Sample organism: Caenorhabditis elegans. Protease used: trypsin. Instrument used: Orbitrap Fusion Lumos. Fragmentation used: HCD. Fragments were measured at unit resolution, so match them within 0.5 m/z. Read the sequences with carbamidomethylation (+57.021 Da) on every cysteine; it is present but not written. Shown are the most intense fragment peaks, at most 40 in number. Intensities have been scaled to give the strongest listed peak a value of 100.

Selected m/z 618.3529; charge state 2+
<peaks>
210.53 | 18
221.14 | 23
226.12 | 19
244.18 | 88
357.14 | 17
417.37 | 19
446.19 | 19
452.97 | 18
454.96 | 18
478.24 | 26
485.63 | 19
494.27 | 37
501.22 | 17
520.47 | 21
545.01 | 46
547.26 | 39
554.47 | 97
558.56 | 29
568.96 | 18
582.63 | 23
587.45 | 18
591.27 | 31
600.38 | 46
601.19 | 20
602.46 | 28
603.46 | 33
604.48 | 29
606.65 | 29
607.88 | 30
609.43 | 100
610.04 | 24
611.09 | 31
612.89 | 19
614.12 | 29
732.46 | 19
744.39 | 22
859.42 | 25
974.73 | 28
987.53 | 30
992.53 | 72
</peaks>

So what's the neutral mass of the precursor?
1234.691 Da, which is the difference m/z − 1.00728 multiplied by 2.

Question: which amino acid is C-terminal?
Lysine, i.e. K.

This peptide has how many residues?
Residue count: 11.

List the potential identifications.
FTKDTSAKLPK
Certainty: almost certain, 99%
Lower-ranked matches: nothing close

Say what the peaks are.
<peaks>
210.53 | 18 [?]
221.14 | 23 [a2]
226.12 | 19 [y2-18]
244.18 | 88 [y2]
357.14 | 17 [y3]
417.37 | 19 [?]
446.19 | 19 [?]
452.97 | 18 [?]
454.96 | 18 [?]
478.24 | 26 [?]
485.63 | 19 [?]
494.27 | 37 [y9(2+)]
501.22 | 17 [?]
520.47 | 21 [?]
545.01 | 46 [y10(2+)]
547.26 | 39 [?]
554.47 | 97 [?]
558.56 | 29 [?]
568.96 | 18 [?]
582.63 | 23 [?]
587.45 | 18 [?]
591.27 | 31 [?]
600.38 | 46 [?]
601.19 | 20 [?]
602.46 | 28 [?]
603.46 | 33 [?]
604.48 | 29 [?]
606.65 | 29 [?]
607.88 | 30 [?]
609.43 | 100 [precursor-18(2+)]
610.04 | 24 [?]
611.09 | 31 [?]
612.89 | 19 [?]
614.12 | 29 [?]
732.46 | 19 [?]
744.39 | 22 [y7]
859.42 | 25 [y8]
974.73 | 28 [?]
987.53 | 30 [y9]
992.53 | 72 [b9]
</peaks>